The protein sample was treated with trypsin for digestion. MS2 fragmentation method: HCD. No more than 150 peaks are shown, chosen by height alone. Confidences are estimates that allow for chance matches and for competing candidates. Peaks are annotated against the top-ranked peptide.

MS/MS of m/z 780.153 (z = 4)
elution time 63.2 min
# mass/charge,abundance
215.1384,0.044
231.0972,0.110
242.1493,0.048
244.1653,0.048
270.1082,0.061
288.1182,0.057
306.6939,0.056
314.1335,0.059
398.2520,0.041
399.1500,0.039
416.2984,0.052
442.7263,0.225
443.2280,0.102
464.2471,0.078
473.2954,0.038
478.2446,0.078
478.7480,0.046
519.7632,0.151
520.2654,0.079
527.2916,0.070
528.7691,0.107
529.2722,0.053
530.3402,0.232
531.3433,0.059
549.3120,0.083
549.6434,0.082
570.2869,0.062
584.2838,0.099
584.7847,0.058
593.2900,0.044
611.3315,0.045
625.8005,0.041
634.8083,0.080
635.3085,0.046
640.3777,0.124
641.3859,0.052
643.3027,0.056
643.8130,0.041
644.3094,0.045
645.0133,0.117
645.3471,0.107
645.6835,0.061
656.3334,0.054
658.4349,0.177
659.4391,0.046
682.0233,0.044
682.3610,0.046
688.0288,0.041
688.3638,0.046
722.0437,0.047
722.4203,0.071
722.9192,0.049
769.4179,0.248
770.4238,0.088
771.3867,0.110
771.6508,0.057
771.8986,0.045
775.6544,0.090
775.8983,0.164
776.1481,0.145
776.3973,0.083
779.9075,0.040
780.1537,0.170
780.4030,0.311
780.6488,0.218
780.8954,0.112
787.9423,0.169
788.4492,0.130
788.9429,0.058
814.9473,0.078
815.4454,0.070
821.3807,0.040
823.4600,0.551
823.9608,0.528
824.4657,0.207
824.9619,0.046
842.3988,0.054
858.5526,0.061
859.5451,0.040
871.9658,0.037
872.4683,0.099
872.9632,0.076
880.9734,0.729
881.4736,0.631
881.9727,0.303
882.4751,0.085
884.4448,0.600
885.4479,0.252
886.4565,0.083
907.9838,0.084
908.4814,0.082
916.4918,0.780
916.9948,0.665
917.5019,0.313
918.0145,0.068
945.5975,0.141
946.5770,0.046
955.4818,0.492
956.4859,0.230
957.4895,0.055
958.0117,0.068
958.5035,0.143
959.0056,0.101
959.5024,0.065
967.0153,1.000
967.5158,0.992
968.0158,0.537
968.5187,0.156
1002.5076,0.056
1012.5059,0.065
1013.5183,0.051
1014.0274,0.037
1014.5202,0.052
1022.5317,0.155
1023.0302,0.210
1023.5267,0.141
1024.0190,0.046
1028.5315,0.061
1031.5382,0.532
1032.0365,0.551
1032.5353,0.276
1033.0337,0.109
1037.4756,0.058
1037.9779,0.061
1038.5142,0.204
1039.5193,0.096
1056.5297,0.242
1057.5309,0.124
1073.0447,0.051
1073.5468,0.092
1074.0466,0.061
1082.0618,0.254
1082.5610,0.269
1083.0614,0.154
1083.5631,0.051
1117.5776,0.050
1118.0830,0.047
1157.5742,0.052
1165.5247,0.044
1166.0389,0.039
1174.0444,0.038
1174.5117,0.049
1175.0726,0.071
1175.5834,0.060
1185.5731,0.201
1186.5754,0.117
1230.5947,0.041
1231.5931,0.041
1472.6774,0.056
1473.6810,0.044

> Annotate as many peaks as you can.
- int. TE, 231.0972
- b2, 242.1493
- int. DAT-H2O, 270.1082
- int. DAT, 288.1182
- b3, 398.2520
- y3, 416.2984
- b7^2, 442.7263
- b7^2 iso1, 443.2280
- y8^2, 473.2954
- b8^2, 478.2446
- b8^2 iso1, 478.7480
- b9-H2O^2, 519.7632
- b9-H2O^2 iso1, 520.2654
- b4, 527.2916
- b9^2, 528.7691
- b9^2 iso1, 529.2722
- y4, 530.3402
- y4 iso1, 531.3433
- y14^3, 549.3120
- y14^3 iso1, 549.6434
- b10-H2O^2, 584.2838
- b10-H2O^2 iso1, 584.7847
- b10^2, 593.2900
- y16^3, 611.3315
- b11-H2O^2, 634.8083
- b11-H2O^2 iso1, 635.3085
- b5, 640.3777
- b5 iso1, 641.3859
- b11^2, 643.8130
- b11^2 iso1, 644.3094
- y17^3, 645.0133
- y17^3 iso1, 645.3471
- y17^3 iso2, 645.6835
- y5, 658.4349
- y5 iso1, 659.4391
- y18^3, 688.0288
- y18^3 iso1, 688.3638
- y12^2, 722.4203
- y12^2 iso1, 722.9192
- b6, 769.4179
- b6 iso1, 770.4238
- prec-H2O^4, 775.6544
- prec-NH3^4, 775.8983
- prec-NH3^4 iso1, 776.1481
- prec-NH3^4 iso2, 776.3973
- prec^4, 780.1537
- prec^4 iso1, 780.4030
- prec^4 iso2, 780.6488
- prec^4 iso3, 780.8954
- y13^2, 787.9423
- y13^2 iso1, 788.4492
- y14-NH3^2, 814.9473
- y14-NH3^2 iso1, 815.4454
- y14^2, 823.4600
- y14^2 iso1, 823.9608
- y14^2 iso2, 824.4657
- y14^2 iso3, 824.9619
- y7, 858.5526
- y15-H2O^2, 871.9658
- y15-NH3^2, 872.4683
- y15-NH3^2 iso1, 872.9632
- y15^2, 880.9734
- y15^2 iso1, 881.4736
- y15^2 iso2, 881.9727
- y15^2 iso3, 882.4751
- b7, 884.4448
- b7 iso1, 885.4479
- b7 iso2, 886.4565
- y16-NH3^2, 907.9838
- y16-NH3^2 iso1, 908.4814
- y16^2, 916.4918
- y16^2 iso1, 916.9948
- y16^2 iso2, 917.5019
- b8, 955.4818
- b8 iso1, 956.4859
- b8 iso2, 957.4895
- y17-H2O^2, 958.0117
- y17-NH3^2, 958.5035
- y17-NH3^2 iso1, 959.0056
- y17-NH3^2 iso2, 959.5024
- y17^2, 967.0153
- y17^2 iso1, 967.5158
- y17^2 iso2, 968.0158
- y17^2 iso3, 968.5187
- y18-H2O^2, 1022.5317
- y18-H2O^2 iso1, 1023.0302
- y18-H2O^2 iso2, 1023.5267
- a9, 1028.5315
- y18^2, 1031.5382
- y18^2 iso1, 1032.0365
- y18^2 iso2, 1032.5353
- y18^2 iso3, 1033.0337
- b18^2, 1037.4756
- b18^2 iso1, 1037.9779
- b9-H2O, 1038.5142
- b9-H2O iso1, 1039.5193
- b9, 1056.5297
- b9 iso1, 1057.5309
- y19-NH3^2, 1073.5468
- y19-NH3^2 iso1, 1074.0466
- y19^2, 1082.0618
- y19^2 iso1, 1082.5610
- y19^2 iso2, 1083.0614
- y19^2 iso3, 1083.5631
- y20^2, 1117.5776
- y20^2 iso1, 1118.0830
- a10, 1157.5742
- b10, 1185.5731
- b10 iso1, 1186.5754
- b22^2, 1230.5947
- b13, 1472.6774
- b13 iso1, 1473.6810

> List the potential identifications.
LQRELEDATETADAMNREVSSLKNKLR, probability 99%